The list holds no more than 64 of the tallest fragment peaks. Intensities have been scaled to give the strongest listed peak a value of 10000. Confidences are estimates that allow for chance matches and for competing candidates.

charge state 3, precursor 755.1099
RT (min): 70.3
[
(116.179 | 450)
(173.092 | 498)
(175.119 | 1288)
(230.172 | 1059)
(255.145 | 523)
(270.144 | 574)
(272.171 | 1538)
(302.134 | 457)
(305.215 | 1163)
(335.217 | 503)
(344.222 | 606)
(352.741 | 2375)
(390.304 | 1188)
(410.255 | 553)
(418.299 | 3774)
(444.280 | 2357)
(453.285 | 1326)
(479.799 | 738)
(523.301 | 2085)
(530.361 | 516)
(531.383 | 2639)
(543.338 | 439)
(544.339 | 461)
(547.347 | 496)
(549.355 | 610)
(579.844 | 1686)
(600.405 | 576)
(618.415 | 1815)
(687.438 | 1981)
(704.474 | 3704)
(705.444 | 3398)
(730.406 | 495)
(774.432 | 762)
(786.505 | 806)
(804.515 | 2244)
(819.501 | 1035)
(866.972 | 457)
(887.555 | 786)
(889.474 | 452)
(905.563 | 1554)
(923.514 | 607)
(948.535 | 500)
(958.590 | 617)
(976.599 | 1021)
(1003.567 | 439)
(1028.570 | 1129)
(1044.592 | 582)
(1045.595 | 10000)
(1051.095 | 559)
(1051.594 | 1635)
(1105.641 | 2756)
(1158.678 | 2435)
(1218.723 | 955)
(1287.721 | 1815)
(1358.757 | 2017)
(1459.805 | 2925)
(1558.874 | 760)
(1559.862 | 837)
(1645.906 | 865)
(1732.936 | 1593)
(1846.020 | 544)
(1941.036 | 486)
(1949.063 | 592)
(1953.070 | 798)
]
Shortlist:
1. [+304.2071]-LLSSVTAELPEDK[+304.2071]PR, probability 99%
Mods: a TMTpro tag on the N-terminus and a TMTpro tag on K13; Explained intensity: 81%; Cleavages seen: 14 of 14; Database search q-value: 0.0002; Taxon: Homo sapiens; Measured neutral mass: 2262.308 Da; Order not fixed by the main ion series: none
Peak labels:
- y(1) +R, 175.119
- y(2) +P, 272.171
- y(3) +K[+304.2071], 704.474
- y(3)^2+, 352.741
- y(4) +D, 819.501
- y(4)^2+, 410.255
- y(5) +E, 948.535
- y(6) +P, 1045.595
- y(6)^2+, 523.301
- y(7) +L, 1158.678
- y(7)^2+, 579.844
- y(8) +E, 1287.721
- y(9) +A, 1358.757
- y(10) +T, 1459.805
- y(10)^2+, 730.406
- y(11) +V, 1558.874
- y(12) +S, 1645.906
- y(13) +S, 1732.936
- y(13)^2+, 866.972
- y(14) +L, 1846.020
- y(14)^2+, 923.514
- b(1) +[+304.2071]-L, 418.299
- b(2) +L, 531.383
- b(3) +S, 618.415
- b(4) +S, 705.444
- b(5) +V, 804.515
- b(6) +T, 905.563
- b(7) +A, 976.599
- b(8) +E, 1105.641
- b(9) +L, 1218.723
- y(2)-NH3, 255.145
- y(6)-NH3, 1028.570
- b(3)-H2O, 600.405
- b(4)-H2O, 687.438
- b(5)-H2O, 786.505
- b(6)-H2O, 887.555
- b(7)-H2O, 958.590
- a(1), 390.304
- internal-TA, 173.092
- internal-TAE, 302.134
- internal-K[+304.2071]P, 530.361
- internal-PEDK[+304.2071], 774.432
- whole tag, 305.215

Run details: Derived from Homo sapiens. Peptides were produced with trypsin as the protease. Note that fragmentation was by HCD.